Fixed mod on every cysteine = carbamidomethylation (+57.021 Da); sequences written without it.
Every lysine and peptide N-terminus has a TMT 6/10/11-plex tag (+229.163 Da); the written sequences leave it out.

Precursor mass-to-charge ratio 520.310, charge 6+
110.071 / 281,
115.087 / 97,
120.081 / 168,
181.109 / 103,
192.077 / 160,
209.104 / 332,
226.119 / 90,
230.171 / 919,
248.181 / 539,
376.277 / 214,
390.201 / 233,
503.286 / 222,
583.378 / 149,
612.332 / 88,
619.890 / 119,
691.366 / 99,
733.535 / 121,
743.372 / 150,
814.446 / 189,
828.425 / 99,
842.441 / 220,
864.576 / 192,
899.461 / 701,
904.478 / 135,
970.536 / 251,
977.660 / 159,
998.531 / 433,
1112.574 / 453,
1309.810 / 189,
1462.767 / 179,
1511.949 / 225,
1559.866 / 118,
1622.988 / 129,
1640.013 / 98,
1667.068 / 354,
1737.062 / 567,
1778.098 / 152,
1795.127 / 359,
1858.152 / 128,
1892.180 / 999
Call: AHSSMVGVNLPQKAGGFLMKK [99%]
Mods: only the fixed ones
Calculated monoisotopic mass: 3115.8174 Da
Share of listed intensity explained: 67%
Bonds covered: 15 of 20
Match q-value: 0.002
Source protein: Phosphoglycerate kinase 1 (PGK1, P00558)
Residues: 172-192
Protein's organism: Homo sapiens
Measured neutral mass: 3115.816 Da
Assignments: y11 (1892.180); cleaved tag (230.171); b7 (899.461); b9 (1112.574); b8 (998.531); y10 (1795.127); y9 (1667.068); H immonium (110.071); a8 (970.536); b6 (842.441); y1 (376.277); y3 (864.576); y8 (1309.810); a6 (814.446); F immonium (120.081); y4 (977.660); y10-NH3 (1778.098); b5 (743.372); internal-PQK (583.378); y2 (733.535); y7(2+) (619.890); internal-PQ (226.119); b4 (612.332)

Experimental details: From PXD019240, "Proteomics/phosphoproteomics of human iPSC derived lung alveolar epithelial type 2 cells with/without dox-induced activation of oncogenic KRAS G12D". Sample organism: Homo sapiens. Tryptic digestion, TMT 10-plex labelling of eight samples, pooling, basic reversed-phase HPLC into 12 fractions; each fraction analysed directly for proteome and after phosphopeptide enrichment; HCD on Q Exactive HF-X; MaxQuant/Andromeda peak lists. Proteolysis: trypsin. Data were collected on Q Exactive HF-X. Note that fragments of known charge are reported as if singly charged.